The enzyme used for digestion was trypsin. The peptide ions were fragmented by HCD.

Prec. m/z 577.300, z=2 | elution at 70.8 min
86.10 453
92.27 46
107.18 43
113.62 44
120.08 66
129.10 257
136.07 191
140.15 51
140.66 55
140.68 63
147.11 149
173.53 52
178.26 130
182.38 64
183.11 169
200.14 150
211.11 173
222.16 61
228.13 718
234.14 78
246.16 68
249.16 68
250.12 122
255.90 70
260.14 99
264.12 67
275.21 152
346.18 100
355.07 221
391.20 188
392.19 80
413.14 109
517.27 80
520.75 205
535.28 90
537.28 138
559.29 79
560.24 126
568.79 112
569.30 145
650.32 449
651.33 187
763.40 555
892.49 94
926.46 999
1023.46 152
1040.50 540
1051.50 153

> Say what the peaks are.
imm L/I (86.10) | y1-H2O (129.10) | imm Y (136.07) | y1 (147.11) | a2 (200.14) | b2-NH3 (211.11) | b2 (228.13) | int. MK (260.14) | y2 (275.21) | b3 (391.20) | y4-H2O (517.27) | y8++ (520.75) | y4 (535.28) | p-NH3++ (568.79) | p-NH3++ 13C (569.30) | y5 (650.32) | y6 (763.40) | y7 (926.46) | y8 (1040.50)

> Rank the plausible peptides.
INYLDEMKK
Est. probability: 0.99
Lower-ranked matches: n/a

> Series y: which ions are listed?
y1, y2, y4, y5, y6, y7 and y8.

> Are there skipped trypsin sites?
1; cleavage was missed after K8.

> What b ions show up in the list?
b2 and b3.